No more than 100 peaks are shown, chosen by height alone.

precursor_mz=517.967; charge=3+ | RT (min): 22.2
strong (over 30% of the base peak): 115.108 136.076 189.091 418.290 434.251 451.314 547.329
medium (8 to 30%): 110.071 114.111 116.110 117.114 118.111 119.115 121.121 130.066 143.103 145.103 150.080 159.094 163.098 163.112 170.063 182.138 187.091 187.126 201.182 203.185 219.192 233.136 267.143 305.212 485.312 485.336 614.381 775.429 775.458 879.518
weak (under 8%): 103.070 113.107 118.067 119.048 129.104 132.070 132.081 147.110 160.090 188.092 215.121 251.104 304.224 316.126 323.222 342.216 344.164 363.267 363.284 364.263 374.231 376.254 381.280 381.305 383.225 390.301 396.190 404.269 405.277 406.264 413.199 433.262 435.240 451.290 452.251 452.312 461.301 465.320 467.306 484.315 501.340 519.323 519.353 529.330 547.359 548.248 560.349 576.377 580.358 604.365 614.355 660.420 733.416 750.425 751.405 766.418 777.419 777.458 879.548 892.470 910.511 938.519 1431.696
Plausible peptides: {"(+304.21)-ELIDYYK(+304.21)": 0.99}
PTMs: an iTRAQ 8-plex tag on the N-terminus and an iTRAQ 8-plex tag on K7
Explained intensity: 43%
Backbone bonds with an ion: 6 of 6
Measured neutral mass: 1550.879 Da
Order not shown by the fragments: none
Peak assignments:
113.11 → reporter
114.11 → reporter
115.11 → reporter
116.11 → reporter
117.11 → reporter
118.11 → reporter
119.12 → reporter
121.12 → reporter
136.08 → imm(Y)
305.21 → cleaved tag
406.26 → a1
434.25 → b1
451.31 → y1
452.31 → y1 M+1
529.33 → b2-H2O
547.33 → b2
614.38 → y2
660.42 → b3
775.46 → b4
777.46 → y3
892.47 → y4
910.51 → a5
938.52 → b5

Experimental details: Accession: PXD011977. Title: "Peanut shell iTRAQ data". Source organism: Arachis hypogaea. The digesting enzyme was trypsin. The instrument was TripleTOF 5600.